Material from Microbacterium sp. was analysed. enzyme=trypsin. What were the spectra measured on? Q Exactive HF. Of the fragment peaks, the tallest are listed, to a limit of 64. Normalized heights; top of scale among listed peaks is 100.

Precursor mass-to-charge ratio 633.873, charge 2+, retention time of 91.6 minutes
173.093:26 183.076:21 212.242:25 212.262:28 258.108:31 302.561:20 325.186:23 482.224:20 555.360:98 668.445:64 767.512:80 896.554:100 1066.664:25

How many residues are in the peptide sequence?
12 residues.

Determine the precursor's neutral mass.
A neutral mass of 1265.731 Da follows from (m/z − 1.00728) × 2.

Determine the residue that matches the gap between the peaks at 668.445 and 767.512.
The peaks are 99.067 apart, matching valine (V) with residue mass 99.068.

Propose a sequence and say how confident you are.
1. EAGLEVIPAIVR, probability 0.99

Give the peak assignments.
896.554 -> y8; 555.360 -> y5; 767.512 -> y7; 668.445 -> y6; 258.108 -> b3; 173.093 -> a2; 1066.664 -> y10; 183.076 -> b2-H2O; 482.224 -> b5-H2O

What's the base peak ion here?
What appears at m/z 896.554 is y8, namely the last 8 residues (EVIPAIVR), charge 1+.

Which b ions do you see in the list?
b3.

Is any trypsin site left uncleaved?
No.